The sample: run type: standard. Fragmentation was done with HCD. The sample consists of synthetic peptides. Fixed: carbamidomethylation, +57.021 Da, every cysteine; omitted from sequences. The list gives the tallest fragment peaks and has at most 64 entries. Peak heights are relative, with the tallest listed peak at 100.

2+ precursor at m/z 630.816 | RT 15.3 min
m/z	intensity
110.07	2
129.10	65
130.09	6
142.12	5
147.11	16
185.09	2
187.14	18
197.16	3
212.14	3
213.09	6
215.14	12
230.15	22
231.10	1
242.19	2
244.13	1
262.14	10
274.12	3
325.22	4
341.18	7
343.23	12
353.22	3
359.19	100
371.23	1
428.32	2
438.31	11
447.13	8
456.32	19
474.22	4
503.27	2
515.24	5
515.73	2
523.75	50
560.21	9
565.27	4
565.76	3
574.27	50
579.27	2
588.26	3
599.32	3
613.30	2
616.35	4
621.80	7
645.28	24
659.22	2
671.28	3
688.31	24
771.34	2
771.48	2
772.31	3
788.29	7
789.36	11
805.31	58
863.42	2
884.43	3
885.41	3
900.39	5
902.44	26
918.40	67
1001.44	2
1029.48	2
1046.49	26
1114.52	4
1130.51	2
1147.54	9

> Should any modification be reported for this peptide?
No, none.

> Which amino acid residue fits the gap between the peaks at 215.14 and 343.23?
Peak-to-peak difference 128.09; matches lysine (K), residue mass 128.09.

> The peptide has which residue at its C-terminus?
Lysine (K)

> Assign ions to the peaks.
147.11 y1 +K, 262.14 y2 +D, 359.19 y3 +P, 474.22 y4 +D, 588.26 y5 +N, 645.28 y6 +G, 805.31 y7 +C, 918.40 y8 +L, 1046.49 y9 +K, 523.75 y9 2+, 1147.54 y10 +T, 574.27 y10 2+, 215.14 b2 +IT, 343.23 b3 +K, 456.32 b4 +L, 616.35 b5 +C, 902.44 b8 +GND, 1114.52 b10 +PD, 129.10 y1-H2O, 130.09 y1-NH3, 244.13 y2-H2O, 341.18 y3-H2O, 788.29 y7-NH3, 900.39 y8-H2O, 515.24 y9-NH3 2+, 1130.51 y10-NH3, 565.27 y10-H2O 2+, 565.76 y10-NH3 2+, 325.22 b3-H2O, 438.31 b4-H2O, 599.32 b5-NH3, 884.43 b8-H2O, 885.41 b8-NH3, 187.14 a2, 428.32 a4, 621.80 parent-H2O 2+, 185.09 int. DP-CO, 212.14 int. TK-H2O, 213.09 int. DP, 230.15 int. TK, 242.19 int. KL, 274.12 int. LC, 447.13 int. CGND, 503.27 int. TKLC

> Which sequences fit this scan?
ITKLCGNDPDK
Certainty: 99%

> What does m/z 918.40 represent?
You are looking at y8 at m/z 918.40, which corresponds to the last 8 residues (LCGNDPDK), charge 1+.

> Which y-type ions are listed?
y1, y2, y3, y4, y5, y6, y7, y8, y9 and y10.

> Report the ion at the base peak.
What appears at m/z 359.19 is y3, namely the last 3 residues (PDK), charge 1+.